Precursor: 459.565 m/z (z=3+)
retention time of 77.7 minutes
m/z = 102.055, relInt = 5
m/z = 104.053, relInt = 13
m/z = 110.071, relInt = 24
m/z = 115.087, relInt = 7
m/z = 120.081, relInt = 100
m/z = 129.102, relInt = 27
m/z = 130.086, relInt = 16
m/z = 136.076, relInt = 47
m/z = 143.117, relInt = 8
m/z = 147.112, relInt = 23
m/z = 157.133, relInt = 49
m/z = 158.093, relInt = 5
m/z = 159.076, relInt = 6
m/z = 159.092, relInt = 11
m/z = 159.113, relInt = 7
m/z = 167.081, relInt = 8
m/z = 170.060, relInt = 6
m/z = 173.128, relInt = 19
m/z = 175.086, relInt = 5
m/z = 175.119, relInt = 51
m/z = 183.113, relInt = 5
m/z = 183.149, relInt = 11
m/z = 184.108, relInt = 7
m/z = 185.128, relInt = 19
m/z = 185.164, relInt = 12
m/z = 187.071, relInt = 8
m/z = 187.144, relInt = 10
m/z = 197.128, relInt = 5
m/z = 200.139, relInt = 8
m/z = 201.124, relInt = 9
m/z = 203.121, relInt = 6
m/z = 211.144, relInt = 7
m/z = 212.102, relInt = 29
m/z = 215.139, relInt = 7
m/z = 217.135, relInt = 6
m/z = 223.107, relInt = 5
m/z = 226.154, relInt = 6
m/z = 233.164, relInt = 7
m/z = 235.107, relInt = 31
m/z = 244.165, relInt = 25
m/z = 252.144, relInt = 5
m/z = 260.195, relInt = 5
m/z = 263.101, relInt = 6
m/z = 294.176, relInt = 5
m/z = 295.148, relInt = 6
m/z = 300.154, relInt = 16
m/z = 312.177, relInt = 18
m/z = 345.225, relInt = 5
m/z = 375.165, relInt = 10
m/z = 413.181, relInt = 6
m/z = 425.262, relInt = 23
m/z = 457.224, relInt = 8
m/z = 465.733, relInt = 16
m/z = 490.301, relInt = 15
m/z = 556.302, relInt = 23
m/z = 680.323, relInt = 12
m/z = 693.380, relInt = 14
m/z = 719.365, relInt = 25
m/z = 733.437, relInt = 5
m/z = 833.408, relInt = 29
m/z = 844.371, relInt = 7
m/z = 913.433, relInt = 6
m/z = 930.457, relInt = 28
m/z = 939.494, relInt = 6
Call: LADFPNYMIHR
Estimated confidence: secure
Alternative assignments: none found
PTMs: none | Monoisotopic mass: 1375.6707 Da | Share of listed intensity explained: 63% | Precursor neutral mass: 1375.673 Da
Interpreted peaks:
m/z = 102.055, relInt = 5, label = none
m/z = 104.053, relInt = 13, label = imm M
m/z = 110.071, relInt = 24, label = imm H
m/z = 115.087, relInt = 7, label = none
m/z = 120.081, relInt = 100, label = imm F
m/z = 129.102, relInt = 27, label = none
m/z = 130.086, relInt = 16, label = none
m/z = 136.076, relInt = 47, label = imm Y
m/z = 143.117, relInt = 8, label = none
m/z = 147.112, relInt = 23, label = none
m/z = 157.133, relInt = 49, label = a2
m/z = 158.093, relInt = 5, label = y1-17
m/z = 159.076, relInt = 6, label = internal-AD-28
m/z = 159.092, relInt = 11, label = none
m/z = 159.113, relInt = 7, label = none
m/z = 167.081, relInt = 8, label = none
m/z = 170.060, relInt = 6, label = none
m/z = 173.128, relInt = 19, label = none
m/z = 175.086, relInt = 5, label = none
m/z = 175.119, relInt = 51, label = y1
m/z = 183.113, relInt = 5, label = none
m/z = 183.149, relInt = 11, label = none
m/z = 184.108, relInt = 7, label = internal-PN-28
m/z = 185.128, relInt = 19, label = b2
m/z = 185.164, relInt = 12, label = none
m/z = 187.071, relInt = 8, label = internal-AD
m/z = 187.144, relInt = 10, label = none
m/z = 197.128, relInt = 5, label = none
m/z = 200.139, relInt = 8, label = none
m/z = 201.124, relInt = 9, label = none
m/z = 203.121, relInt = 6, label = none
m/z = 211.144, relInt = 7, label = none
m/z = 212.102, relInt = 29, label = internal-PN
m/z = 215.139, relInt = 7, label = none
m/z = 217.135, relInt = 6, label = none
m/z = 223.107, relInt = 5, label = none
m/z = 226.154, relInt = 6, label = none
m/z = 233.164, relInt = 7, label = none
m/z = 235.107, relInt = 31, label = internal-DF-28
m/z = 244.165, relInt = 25, label = none
m/z = 252.144, relInt = 5, label = none
m/z = 260.195, relInt = 5, label = none
m/z = 263.101, relInt = 6, label = internal-DF
m/z = 294.176, relInt = 5, label = none
m/z = 295.148, relInt = 6, label = y2-17
m/z = 300.154, relInt = 16, label = b3
m/z = 312.177, relInt = 18, label = y2
m/z = 345.225, relInt = 5, label = none
m/z = 375.165, relInt = 10, label = internal-PNY
m/z = 413.181, relInt = 6, label = none
m/z = 425.262, relInt = 23, label = y3
m/z = 457.224, relInt = 8, label = y7-17(2+)
m/z = 465.733, relInt = 16, label = y7(2+)
m/z = 490.301, relInt = 15, label = none
m/z = 556.302, relInt = 23, label = y4
m/z = 680.323, relInt = 12, label = none
m/z = 693.380, relInt = 14, label = none
m/z = 719.365, relInt = 25, label = y5
m/z = 733.437, relInt = 5, label = none
m/z = 833.408, relInt = 29, label = y6
m/z = 844.371, relInt = 7, label = none
m/z = 913.433, relInt = 6, label = y7-17
m/z = 930.457, relInt = 28, label = y7
m/z = 939.494, relInt = 6, label = none

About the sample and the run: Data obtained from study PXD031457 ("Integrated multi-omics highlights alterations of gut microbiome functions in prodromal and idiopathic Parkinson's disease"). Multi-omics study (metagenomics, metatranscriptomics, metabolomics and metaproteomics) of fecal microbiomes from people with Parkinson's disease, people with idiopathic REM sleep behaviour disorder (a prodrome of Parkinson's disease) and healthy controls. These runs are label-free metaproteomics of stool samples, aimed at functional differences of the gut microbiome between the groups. Sample details: organism: human gut metagenome; material: feces. Protease used: trypsin. These spectra were measured on Q Exactive HF.